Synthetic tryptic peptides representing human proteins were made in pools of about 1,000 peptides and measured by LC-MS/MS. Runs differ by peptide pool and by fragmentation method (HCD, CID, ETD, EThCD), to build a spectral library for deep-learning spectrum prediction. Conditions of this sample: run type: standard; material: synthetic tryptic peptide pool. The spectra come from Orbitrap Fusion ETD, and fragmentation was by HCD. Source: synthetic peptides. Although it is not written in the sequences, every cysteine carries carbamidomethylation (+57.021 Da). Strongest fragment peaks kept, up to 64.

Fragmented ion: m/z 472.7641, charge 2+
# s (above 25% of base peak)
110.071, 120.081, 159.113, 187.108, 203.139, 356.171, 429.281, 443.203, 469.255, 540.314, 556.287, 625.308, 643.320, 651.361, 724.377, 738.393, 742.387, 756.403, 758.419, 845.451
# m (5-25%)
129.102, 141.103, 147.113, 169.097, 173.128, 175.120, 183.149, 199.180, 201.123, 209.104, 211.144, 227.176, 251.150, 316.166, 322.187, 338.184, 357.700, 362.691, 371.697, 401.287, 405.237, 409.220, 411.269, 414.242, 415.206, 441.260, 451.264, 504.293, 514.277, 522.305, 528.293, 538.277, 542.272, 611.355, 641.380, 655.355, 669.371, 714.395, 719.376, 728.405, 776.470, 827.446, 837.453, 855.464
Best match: VSFAHLSLA (confidence 0.99)
Elemental formula: C44H69N11O12 | Monoisotopic mass: 943.5127 Da | Bonds covered: 8 of 8 | Peptide ends: one end was not made by the enzyme | Order not shown by the fragments: none
Annotated peaks: [(845.451, "y8"), (159.113, "a2"), (187.108, "b2"), (742.387, "b7"), (120.081, "imm. F"), (758.419, "y7"), (724.377, "b7-H2O"), (356.171, "int(FAH)"), (443.203, "int(SFAH)"), (540.314, "y5"), (110.071, "imm. H"), (469.255, "int(FAHL)"), (203.139, "y2"), (655.355, "b6"), (542.272, "b5"), (611.355, "y6"), (251.150, "int(HL)"), (827.446, "y8-H2O"), (837.453, "b8-H2O"), (201.123, "int(LS)"), (362.691, "b7-H2O++"), (173.128, "int(LS-CO)"), (371.697, "b7++"), (522.305, "y5-H2O"), (322.187, "int(AHL)"), (514.277, "a5"), (855.464, "b8"), (338.184, "int(HLS)"), (209.104, "int(AH)"), (714.395, "a7"), (169.097, "b2-H2O"), (409.220, "int(AHLS)"), (316.166, "b3-H2O"), (451.264, "int(HLSL)")]